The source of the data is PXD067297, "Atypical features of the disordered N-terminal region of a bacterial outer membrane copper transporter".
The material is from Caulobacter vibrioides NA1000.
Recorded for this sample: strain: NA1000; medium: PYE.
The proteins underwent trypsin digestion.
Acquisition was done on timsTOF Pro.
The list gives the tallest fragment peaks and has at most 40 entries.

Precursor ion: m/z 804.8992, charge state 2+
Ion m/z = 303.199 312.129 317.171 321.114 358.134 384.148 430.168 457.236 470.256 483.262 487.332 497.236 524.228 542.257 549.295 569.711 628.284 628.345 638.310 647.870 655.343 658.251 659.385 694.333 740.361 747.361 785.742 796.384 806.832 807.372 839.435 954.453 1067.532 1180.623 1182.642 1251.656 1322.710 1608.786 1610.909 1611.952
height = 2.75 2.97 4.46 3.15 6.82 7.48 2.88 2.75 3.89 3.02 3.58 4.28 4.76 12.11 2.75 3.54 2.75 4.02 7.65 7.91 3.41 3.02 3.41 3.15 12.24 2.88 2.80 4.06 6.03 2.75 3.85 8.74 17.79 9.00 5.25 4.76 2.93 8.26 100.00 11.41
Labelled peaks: 740.361 [y7], 839.435 [y8], 954.453 [y9], 1067.532 [y10], 1180.623 [y11], 1251.656 [y12], 1322.710 [y13], 358.134 [b4], 542.257 [b6], 655.343 [b7], 638.310 [b7-NH3], 796.384 [p-NH3++], 1608.786 [p]
First choice: GDNAALLDVYNSAGTK, 90%
PTMs: none | Calculated monoisotopic mass: 1607.7791 Da | Backbone bonds with an ion: 7 of 15 | Protein match: TonB-dependent receptor SucA (CCNA_01194, A0A0H3C7C3) | Location: 457-472 | Taxon: Caulobacter vibrioides | Measured neutral mass: 1607.784 Da | Order taken from the database: G1-N3, Y10-K16